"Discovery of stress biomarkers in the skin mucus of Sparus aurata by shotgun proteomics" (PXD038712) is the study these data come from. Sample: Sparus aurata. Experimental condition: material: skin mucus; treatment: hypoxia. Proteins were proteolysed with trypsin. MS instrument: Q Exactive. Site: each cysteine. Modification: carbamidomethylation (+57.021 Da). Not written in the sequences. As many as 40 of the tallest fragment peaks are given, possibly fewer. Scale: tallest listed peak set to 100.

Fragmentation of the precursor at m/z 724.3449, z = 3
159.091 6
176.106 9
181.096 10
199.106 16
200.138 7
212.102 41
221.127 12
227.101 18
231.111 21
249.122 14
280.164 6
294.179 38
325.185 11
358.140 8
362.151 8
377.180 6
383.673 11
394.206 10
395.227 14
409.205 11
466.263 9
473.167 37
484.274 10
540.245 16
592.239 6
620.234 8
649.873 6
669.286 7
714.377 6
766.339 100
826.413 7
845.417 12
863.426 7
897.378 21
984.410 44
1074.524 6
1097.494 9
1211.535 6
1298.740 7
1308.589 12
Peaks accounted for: 181.096 internal PT-H2O | 199.106 internal PT | 212.102 internal PN | 221.127 a2 | 227.101 internal PE | 231.111 b2-H2O | 249.122 b2 | 294.179 y2 | 325.185 internal PNI | 358.140 internal MPE | 362.151 b3-H2O | 383.673 y6++ | 409.205 y3 | 473.167 internal PEMD | 484.274 internal PTITA | 540.245 y4 | 620.234 internal PEMDF | 669.286 y5 | 766.339 y6 | 845.417 b8-H2O | 863.426 b8 | 897.378 y7 | 984.410 y8 | 1074.524 b10 | 1097.494 y9 | 1211.535 y10 | 1308.589 y11
Possible identities:
1. FTMPTITAPNISMPEMDFK (confident, 99%)
PTMs: none | Share of listed intensity explained: 84% | Backbone bonds with an ion: 11 of 18 | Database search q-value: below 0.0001 | Source protein: AHNAK nucleoprotein (AHNAK, A0A671VWS5) | Species: Sparus aurata | Order not fixed by the main ion series: F1-T2, M3-A8, F18-K19